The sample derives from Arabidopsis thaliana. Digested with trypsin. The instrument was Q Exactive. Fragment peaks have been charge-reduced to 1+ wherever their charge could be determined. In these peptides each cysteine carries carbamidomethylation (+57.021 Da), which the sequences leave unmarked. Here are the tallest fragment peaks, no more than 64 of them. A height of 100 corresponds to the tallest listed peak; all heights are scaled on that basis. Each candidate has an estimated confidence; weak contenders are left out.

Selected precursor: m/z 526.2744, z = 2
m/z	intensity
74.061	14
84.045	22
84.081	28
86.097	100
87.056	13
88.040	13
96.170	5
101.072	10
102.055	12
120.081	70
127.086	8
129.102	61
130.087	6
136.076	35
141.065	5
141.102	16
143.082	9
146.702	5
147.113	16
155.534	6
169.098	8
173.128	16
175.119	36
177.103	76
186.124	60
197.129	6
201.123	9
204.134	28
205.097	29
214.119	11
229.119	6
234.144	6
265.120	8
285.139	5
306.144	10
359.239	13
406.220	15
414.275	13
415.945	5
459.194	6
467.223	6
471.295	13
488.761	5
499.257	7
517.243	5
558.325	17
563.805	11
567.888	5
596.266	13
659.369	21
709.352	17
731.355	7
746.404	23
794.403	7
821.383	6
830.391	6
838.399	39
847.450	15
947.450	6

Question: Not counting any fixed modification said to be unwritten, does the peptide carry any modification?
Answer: No, there is none to report.

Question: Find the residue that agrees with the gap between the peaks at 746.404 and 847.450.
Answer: Taking the difference yields 101.046, in agreement with threonine (T), residue mass 101.048.

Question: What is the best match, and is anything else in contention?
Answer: GFTSTSGPLGK
Confidence in the match: 99%
Lower-ranked matches: -

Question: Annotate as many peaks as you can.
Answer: {"imm T": 74.061, "imm K-NH3": 84.081, "imm L/I": 86.097, "imm F": 120.081, "y1-H2O": 129.102, "y1-NH3": 130.087, "y1": 147.113, "a2": 177.103, "y2-H2O": 186.124, "y2": 204.134, "b2": 205.097, "b3": 306.144, "y4": 414.275, "y5": 471.295, "y10-H2O²⁺": 488.761, "y6": 558.325, "y7": 659.369, "y8": 746.404, "y9": 847.450}

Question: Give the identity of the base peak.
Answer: What appears at m/z 86.097 is imm L/I, namely the immonium ion of leucine or isoleucine.

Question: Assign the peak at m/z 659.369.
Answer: m/z 659.369 is assigned as y7, that is, the last 7 residues (TSGPLGK), charge 1+.

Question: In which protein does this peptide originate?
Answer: (thale cress) hypothetical protein (AT9943_LOCUS8909, A0A7G2EFF7), residues 313 to 323; number of other genes with the same peptide: 7.

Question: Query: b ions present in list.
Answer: b2 and b3.